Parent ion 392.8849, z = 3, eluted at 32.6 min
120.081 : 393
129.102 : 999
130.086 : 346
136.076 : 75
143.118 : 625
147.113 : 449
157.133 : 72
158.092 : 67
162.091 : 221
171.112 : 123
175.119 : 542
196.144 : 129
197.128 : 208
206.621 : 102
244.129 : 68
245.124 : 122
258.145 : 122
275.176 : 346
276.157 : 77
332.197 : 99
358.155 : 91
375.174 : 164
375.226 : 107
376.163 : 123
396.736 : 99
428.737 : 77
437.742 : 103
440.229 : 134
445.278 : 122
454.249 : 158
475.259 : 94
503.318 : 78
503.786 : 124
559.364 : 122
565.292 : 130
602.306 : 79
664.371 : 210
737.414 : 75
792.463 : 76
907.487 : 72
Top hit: (+26)-LYHSFKVEK (prob. 85%)
Calculated mass: 1175.6339 Da | Precursor mass error: -0.9 ppm | Share of listed intensity explained: 46% | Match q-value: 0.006 | Precursor neutral mass: 1175.633 Da
Identified fragments: 129.102 -> y1-H2O; 147.113 -> y1; 120.081 -> F immonium; 130.086 -> y1-NH3; 275.176 -> a2; 440.229 -> b3; 258.145 -> y2-H2O; 375.226 -> y3; 437.742 -> y7^2; 503.318 -> y4; 428.737 -> y7-H2O^2; 276.157 -> y2; 136.076 -> Y immonium; 737.414 -> y6

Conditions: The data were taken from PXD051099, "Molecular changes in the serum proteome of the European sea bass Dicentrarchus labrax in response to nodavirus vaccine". Taxonomy: Dicentrarchus labrax. Experimental condition: material: blood serum. Digestion protease: trypsin. Measurements were performed with Orbitrap Exploris 480 as the instrument.